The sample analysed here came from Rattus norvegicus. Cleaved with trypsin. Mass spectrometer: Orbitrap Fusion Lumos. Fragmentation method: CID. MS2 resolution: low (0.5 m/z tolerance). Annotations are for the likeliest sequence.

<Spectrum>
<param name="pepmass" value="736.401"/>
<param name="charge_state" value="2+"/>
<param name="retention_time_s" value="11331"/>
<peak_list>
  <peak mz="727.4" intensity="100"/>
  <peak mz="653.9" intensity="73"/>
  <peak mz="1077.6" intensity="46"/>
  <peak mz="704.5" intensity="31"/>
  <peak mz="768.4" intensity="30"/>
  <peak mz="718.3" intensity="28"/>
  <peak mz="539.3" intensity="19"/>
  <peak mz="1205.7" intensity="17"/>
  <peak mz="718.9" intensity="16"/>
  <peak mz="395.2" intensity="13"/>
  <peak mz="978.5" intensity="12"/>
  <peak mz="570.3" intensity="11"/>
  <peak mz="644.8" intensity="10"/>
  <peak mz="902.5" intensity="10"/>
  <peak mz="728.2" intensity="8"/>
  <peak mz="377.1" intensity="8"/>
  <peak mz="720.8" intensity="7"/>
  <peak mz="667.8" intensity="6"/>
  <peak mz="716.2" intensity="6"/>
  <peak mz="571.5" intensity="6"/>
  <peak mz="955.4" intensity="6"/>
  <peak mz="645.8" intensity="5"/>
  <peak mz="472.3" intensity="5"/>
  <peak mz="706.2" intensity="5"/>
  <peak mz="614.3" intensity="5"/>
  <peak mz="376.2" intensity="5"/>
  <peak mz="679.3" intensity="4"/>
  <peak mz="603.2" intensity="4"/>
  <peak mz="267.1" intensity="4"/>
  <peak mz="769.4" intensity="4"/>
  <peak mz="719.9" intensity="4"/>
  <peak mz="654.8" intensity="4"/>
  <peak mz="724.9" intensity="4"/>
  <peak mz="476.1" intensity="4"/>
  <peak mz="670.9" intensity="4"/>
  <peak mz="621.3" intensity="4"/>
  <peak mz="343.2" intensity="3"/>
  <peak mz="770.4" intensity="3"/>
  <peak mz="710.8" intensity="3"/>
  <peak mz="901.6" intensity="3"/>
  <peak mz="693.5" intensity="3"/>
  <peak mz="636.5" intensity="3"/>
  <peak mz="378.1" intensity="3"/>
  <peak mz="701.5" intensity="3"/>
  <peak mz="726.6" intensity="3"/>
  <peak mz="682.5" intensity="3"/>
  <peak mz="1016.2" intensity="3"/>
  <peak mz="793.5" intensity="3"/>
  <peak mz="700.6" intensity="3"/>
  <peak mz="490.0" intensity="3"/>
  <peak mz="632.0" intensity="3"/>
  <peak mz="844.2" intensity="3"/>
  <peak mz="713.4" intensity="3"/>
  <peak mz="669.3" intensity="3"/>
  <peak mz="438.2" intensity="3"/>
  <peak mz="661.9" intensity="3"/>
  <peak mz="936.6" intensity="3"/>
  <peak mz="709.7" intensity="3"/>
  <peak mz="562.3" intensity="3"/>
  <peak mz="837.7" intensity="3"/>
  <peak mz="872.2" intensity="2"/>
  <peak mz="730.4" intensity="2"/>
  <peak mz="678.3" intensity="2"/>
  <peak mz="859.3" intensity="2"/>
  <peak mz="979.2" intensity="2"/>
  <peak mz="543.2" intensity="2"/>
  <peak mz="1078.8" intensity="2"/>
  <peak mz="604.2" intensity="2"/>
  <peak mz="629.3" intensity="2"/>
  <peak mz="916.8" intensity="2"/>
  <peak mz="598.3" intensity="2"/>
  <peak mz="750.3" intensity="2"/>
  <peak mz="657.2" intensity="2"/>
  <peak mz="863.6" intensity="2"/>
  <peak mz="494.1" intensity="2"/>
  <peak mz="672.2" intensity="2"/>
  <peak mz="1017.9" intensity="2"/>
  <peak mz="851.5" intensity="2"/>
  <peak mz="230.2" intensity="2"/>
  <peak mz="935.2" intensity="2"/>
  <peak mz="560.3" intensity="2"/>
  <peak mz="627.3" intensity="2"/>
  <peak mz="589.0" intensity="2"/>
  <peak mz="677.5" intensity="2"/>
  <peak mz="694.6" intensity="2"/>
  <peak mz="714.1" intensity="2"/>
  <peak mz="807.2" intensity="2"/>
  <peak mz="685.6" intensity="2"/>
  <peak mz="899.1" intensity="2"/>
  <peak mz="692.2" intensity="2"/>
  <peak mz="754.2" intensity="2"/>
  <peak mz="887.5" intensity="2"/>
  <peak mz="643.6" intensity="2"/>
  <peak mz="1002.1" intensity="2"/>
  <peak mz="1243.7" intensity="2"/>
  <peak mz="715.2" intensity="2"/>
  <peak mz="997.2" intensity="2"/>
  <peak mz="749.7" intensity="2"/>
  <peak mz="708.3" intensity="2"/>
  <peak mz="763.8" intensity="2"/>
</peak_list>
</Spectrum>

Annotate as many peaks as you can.
y2: 267.1
y3: 395.2
y6: 704.5
y8: 902.5
b4: 570.3
b6: 768.4
b8: 978.5
b9: 1077.6
b10: 1205.7
y3-H2O: 377.1
b6-H2O: 750.3
parent-H2O++: 727.4
b6 13C: 769.4
b9 13C: 1078.8

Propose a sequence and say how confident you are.
(tmt)-GGPEPTPLVQTF
Certainty: firm
Runners-up: none found